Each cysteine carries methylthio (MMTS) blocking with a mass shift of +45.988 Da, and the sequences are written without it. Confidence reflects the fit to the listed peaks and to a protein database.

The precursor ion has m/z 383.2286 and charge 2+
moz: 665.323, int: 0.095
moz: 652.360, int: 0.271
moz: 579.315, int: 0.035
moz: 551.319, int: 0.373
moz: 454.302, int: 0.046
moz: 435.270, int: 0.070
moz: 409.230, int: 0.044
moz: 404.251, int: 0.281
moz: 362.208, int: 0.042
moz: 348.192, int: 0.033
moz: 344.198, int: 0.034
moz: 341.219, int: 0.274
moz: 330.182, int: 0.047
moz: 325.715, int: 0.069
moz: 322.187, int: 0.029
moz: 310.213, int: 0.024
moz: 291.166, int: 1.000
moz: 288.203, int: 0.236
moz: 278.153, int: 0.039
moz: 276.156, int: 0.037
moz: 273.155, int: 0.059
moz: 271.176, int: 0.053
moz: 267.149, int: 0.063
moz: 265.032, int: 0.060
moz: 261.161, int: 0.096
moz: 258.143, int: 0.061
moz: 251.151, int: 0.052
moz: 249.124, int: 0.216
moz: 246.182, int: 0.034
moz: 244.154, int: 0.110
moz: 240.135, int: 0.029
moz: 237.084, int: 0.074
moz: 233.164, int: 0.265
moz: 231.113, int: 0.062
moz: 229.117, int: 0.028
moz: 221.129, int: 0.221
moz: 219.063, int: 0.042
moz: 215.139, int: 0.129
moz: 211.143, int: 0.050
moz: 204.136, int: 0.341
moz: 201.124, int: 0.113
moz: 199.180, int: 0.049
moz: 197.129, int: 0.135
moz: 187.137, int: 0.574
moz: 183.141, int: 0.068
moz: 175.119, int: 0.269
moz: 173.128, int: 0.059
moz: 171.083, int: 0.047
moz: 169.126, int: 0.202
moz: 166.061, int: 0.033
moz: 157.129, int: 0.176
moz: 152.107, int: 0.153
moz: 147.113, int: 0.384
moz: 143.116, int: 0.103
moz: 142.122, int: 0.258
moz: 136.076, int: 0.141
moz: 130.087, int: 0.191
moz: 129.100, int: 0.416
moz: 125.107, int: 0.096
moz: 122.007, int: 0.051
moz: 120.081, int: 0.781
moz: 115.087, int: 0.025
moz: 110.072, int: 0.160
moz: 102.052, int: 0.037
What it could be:
  LTFISGK [0.99]
PTMs: none; Molecular formula: C36H60N8O10; Error: -0.8 ppm; Intensity explained: 51%; Cleavages seen: 5 of 6; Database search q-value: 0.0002; Taxon: Gallus gallus; Observed mass: 764.443 Da
Annotated peaks: [(120.081, "immonium F"), (130.087, "y1-NH3"), (147.113, "y1"), (173.128, "internal IS-CO"), (197.129, "b2-H2O"), (201.124, "internal IS"), (204.136, "y2"), (215.139, "b2"), (221.129, "internal TF-CO"), (231.113, "internal TF-H2O"), (233.164, "internal FI-CO"), (240.135, "internal ISG-H2O"), (249.124, "internal TF"), (258.143, "internal ISG"), (261.161, "internal FI"), (273.155, "y3-H2O"), (291.166, "y3"), (330.182, "internal FIS-H2O"), (344.198, "b3-H2O"), (348.192, "internal FIS"), (362.208, "b3"), (404.251, "y4"), (551.319, "y5")]

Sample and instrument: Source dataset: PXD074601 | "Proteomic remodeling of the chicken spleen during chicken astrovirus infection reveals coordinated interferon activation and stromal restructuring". Sample organism: Gallus gallus. Recorded for this sample: strain: specific-pathogen-free White Leghorn; material: spleen; time: 4 days post-infection. Proteolysis: trypsin. Acquisition was done on Q Exactive.